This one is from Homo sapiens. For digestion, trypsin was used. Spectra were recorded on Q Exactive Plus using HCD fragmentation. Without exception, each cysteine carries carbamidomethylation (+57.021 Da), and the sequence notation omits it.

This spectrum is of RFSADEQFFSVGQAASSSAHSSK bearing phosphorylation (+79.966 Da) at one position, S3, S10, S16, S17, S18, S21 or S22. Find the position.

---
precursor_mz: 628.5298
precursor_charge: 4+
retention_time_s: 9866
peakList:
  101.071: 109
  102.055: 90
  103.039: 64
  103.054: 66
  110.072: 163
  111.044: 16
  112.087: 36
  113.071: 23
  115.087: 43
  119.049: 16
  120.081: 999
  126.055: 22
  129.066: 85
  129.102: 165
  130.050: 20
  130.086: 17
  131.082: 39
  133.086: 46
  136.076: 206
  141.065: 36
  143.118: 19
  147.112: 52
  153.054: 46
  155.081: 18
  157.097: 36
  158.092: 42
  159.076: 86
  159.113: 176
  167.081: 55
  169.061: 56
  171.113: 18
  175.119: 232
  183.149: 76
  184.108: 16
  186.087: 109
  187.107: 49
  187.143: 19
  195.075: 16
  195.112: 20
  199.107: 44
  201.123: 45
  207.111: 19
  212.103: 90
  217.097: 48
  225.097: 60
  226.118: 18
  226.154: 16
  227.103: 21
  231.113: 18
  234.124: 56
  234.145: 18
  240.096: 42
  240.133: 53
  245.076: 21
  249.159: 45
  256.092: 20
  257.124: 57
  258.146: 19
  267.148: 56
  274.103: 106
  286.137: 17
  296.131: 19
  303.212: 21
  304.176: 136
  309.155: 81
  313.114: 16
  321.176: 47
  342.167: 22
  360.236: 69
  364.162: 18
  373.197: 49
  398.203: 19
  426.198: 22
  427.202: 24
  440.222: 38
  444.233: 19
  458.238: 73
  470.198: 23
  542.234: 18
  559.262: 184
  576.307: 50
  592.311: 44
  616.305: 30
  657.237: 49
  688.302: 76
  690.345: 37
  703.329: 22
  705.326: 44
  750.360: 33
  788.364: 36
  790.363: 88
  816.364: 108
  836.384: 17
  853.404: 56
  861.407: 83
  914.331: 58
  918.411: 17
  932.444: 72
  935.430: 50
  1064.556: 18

A fit to b5 at 657.237 and b7 at 914.331 is obtained with S3 and not with S10. The observation of y9 at 861.407, b7 at 914.331 and y10 at 932.444 is consistent with S3 and inconsistent with S16. Placement on S3 fits y9 at 861.407, b7 at 914.331 and y10 at 932.444; placement on S17 does not. The modification is placed on S3, which gives RFS[+79.9663]ADEQFFSVGQAASSSAHSSK.

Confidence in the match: 99%
Ions assigned: 120.081 [immonium F], 559.262 [y12++], 129.102 [y1-H2O], 110.072 [immonium H], 304.176 [b2], 101.071 [immonium Q], 816.364 [b7-H3PO4], 102.055 [immonium E], 790.363 [y8], 861.407 [y9], 688.302 [b6-H3PO4], 458.238 [y4], 932.444 [y10], 914.331 [b7], 257.124 [GQA internal], 147.112 [y1], 373.197 [b3-H3PO4], 657.237 [b5], 321.176 [y3], 440.222 [y4-H2O], 112.087 [immonium R-NH3], 616.305 [y6], 703.329 [y7], 444.233 [b4-H3PO4], 234.145 [y2], 130.086 [y1-NH3]